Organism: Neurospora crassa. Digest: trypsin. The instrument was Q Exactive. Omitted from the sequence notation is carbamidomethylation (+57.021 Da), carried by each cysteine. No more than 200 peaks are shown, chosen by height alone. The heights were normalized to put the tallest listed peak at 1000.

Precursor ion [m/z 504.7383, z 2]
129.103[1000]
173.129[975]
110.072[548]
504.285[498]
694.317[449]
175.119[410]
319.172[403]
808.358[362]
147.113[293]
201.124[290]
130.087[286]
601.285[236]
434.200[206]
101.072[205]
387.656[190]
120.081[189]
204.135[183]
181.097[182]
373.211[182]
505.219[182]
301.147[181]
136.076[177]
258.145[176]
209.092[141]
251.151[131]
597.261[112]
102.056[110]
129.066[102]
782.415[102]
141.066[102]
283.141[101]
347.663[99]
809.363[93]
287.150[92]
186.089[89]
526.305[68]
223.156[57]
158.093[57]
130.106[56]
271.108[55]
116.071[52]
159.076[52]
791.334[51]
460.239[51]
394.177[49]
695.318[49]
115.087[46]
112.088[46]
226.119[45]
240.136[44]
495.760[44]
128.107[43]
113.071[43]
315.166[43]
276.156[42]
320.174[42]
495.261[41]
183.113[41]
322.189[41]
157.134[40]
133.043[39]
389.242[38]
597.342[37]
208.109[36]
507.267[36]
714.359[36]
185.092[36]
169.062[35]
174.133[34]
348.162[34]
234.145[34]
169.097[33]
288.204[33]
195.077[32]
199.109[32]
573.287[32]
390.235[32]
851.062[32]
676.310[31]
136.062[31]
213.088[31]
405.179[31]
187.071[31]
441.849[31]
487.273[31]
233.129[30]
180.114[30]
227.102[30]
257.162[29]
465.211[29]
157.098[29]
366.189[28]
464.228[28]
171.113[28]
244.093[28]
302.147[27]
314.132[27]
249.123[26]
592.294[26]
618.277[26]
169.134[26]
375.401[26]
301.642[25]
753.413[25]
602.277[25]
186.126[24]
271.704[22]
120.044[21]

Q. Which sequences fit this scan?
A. {"TVNPYDGSR": "99%"}

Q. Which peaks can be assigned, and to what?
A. R-NH3 immonium = 112.088, Y immonium = 136.076, y1-NH3 = 158.093, a2 = 173.129, a2 13C = 174.133, y1 = 175.119, b2-H2O = 183.113, b2 = 201.124, y4-NH3++ = 209.092, b3 = 315.166, y3 = 319.172, y3 13C = 320.174, y6++ = 347.663, y6++ 13C = 348.162, y4 = 434.200, y5 = 597.261, y6-H2O = 676.310, y6 = 694.317, y6 13C = 695.318, y7-NH3 = 791.334, y7 = 808.358, y7 13C = 809.363

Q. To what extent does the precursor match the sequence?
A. Expected m/z 504.7409; deviation -5.1 ppm.

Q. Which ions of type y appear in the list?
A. y1, y3, y4, y5, y6 and y7.

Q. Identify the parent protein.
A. Transcription elongation factor spt5 (trf-3, Q7S3C4), residues 887 to 895.